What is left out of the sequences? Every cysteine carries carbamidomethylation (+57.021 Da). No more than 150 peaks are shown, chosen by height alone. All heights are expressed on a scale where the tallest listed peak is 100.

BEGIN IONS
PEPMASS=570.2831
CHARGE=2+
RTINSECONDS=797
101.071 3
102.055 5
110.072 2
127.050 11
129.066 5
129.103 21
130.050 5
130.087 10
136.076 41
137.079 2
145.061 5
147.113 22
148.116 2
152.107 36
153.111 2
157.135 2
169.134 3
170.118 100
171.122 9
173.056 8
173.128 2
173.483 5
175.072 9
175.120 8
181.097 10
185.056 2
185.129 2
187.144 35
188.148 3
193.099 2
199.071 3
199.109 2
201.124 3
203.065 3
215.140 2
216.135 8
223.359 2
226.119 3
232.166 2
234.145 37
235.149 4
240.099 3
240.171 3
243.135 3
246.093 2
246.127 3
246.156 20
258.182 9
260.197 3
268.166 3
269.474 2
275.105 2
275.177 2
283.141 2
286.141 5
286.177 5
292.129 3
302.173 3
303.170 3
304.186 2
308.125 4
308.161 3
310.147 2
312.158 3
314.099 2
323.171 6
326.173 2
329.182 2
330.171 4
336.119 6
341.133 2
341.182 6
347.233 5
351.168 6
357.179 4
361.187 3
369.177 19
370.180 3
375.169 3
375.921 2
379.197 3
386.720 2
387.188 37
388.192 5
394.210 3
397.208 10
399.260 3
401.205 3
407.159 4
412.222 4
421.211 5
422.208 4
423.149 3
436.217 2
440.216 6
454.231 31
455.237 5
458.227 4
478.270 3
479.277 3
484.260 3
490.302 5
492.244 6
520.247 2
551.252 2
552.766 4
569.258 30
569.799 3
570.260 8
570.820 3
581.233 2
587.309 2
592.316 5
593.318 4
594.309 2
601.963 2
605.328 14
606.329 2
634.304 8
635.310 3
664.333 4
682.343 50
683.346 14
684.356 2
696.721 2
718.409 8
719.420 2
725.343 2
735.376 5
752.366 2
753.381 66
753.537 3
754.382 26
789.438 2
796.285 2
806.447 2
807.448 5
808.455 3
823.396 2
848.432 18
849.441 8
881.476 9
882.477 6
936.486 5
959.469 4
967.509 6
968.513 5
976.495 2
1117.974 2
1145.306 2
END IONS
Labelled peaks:
147.113,y1
234.145,y2
397.208,y3
454.231,y4
682.343,y6
753.381,y7
967.509,y8
484.260,y8++
173.056,b2
387.188,b3
458.227,b4
129.103,y1-H2O
130.087,y1-NH3
216.135,y2-H2O
379.197,y3-H2O
436.217,y4-H2O
551.252,y5-H2O
664.333,y6-H2O
735.376,y7-H2O
369.177,b3-H2O
440.216,b4-H2O
725.343,b7-H2O
145.061,a2
157.135,AL-CO internal
185.129,AL internal
258.182,K(hib)A-CO internal
286.141,LDG internal
286.177,K(hib)A internal
308.125,GYS internal
336.119,DGY internal
357.179,ALDG internal
399.260,K(hib)AL internal
401.205,DK(hib)A internal
423.149,DGYS internal
136.076,Y immonium
137.079,Y immonium isotope
148.116,y1 isotope
235.149,y2 isotope
370.180,b3-H2O isotope
388.192,b3 isotope
455.237,y4 isotope
683.346,y6 isotope
684.356,y6 2nd isotope
754.382,y7 isotope
968.513,y8 isotope
Rank 1: GDK(hib)ALDGYSK (very likely, 90%)
Modifications: hydroxyisobutyrylation on K3; Formula: C49H78N12O19; Precursor mass error: +0.9 ppm; Share of listed intensity explained: 46%; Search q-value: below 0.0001; Order taken from the database: G1-D2, L5-D6

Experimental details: The material is from Mus musculus. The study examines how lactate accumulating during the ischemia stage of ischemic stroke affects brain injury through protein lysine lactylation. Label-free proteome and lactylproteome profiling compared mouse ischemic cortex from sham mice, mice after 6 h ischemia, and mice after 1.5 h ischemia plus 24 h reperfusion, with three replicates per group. The sample was digested using trypsin. The peptide ions were fragmented by HCD; the mass spectrometer was Q Exactive Plus.